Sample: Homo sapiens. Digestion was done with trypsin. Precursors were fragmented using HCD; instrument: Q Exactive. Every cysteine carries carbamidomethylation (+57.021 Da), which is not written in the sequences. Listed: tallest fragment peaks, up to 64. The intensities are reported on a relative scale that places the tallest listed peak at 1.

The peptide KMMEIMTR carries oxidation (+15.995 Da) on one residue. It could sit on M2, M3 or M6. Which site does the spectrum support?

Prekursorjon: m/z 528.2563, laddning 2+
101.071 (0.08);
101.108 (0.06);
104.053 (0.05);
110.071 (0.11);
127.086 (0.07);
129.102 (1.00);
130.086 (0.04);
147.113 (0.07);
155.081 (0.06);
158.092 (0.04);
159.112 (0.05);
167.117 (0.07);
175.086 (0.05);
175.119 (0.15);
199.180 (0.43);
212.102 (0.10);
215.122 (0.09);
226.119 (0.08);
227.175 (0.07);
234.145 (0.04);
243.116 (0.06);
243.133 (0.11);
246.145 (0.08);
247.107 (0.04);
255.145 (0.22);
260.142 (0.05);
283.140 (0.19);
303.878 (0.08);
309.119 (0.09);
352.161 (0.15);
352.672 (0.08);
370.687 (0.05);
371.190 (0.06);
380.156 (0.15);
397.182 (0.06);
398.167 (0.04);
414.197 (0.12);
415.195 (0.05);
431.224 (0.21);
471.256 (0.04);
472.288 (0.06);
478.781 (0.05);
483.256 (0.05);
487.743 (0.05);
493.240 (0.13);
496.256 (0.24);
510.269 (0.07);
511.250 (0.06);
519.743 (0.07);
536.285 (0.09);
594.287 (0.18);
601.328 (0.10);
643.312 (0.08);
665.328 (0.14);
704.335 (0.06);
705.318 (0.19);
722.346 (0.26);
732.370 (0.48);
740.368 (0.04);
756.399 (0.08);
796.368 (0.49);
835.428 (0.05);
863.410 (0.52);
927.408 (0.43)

Site assignment: M6 (KMMEIM[Oxidation]TR). y4 at 536.285 and y5 at 665.328 will fit M6 but will not fit M3. Looking at y4 at 536.285, y5 at 665.328 and y6 at 796.368, the match is with M6, not with M2.

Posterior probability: 0.99
Annotated peaks:
101.108 → a1
104.053 → imm(M)
158.092 → y1-17
175.119 → y1
243.116 → b2-17
260.142 → b2
472.288 → y4-64
496.256 → prec-64^2
519.743 → prec-17^2
536.285 → y4
601.328 → y5-64
665.328 → y5
732.370 → y6-64
796.368 → y6
863.410 → y7-64
927.408 → y7